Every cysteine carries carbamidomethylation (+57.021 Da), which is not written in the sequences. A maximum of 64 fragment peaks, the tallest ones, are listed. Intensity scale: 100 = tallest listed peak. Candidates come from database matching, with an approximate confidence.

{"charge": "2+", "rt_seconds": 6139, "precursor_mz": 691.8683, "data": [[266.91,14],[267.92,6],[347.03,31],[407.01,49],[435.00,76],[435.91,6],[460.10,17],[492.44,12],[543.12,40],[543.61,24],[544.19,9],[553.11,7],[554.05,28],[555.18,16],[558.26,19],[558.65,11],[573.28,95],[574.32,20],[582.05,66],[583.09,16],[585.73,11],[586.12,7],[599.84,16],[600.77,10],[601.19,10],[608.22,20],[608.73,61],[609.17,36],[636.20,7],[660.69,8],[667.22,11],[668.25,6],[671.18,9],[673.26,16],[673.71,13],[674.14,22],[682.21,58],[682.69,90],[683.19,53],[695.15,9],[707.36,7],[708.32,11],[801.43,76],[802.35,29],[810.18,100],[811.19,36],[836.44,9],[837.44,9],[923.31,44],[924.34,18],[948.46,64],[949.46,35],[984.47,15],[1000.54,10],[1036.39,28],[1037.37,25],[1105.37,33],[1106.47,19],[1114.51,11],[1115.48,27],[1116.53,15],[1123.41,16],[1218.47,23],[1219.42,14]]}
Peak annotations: 347.03 y3 +SLK; 460.10 y4 +L; 573.28 y5 +L; 801.43 y7 +ID; 948.46 y8 +F; 543.12 y9^2+ +H; 636.20 y11^2+ +AD; 435.00 b4; 582.05 b5 +F; 695.15 b6 +I; 810.18 b7 +D; 923.31 b8 +L; 1036.39 b9 +L; 1123.41 b10 +S; 1105.37 b10-H2O; 553.11 b10-H2O^2+; 1218.47 b11-H2O; 554.05 a5; 667.22 a6; 682.69 precursor-H2O^2+; 435.91 b4 isotope; 574.32 y5 isotope; 583.09 b5 isotope; 802.35 y7 isotope; 811.19 b7 isotope; 924.34 b8 isotope; 949.46 y8 isotope; 1106.47 b10-H2O isotope; 1219.42 b11-H2O isotope
Putative IDs:
1. [-17.0265]-QADHFIDLLSLK [99%]
PTMs: cyclisation to pyroglutamate on the N-terminus
Mass error: -1.5 ppm
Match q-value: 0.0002
Precursor neutral mass: 1381.722 Da

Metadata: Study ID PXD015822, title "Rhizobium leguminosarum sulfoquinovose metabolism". Taxonomy: Rhizobium cf. leguminosarum. Recorded for this sample: material: whole cell lysate; treatment: sulfoquinovose. The enzyme used for digestion was trypsin. Instrument and fragmentation method: LTQ Orbitrap Elite, CID. The fragment scans are low resolution (about ±0.5 m/z).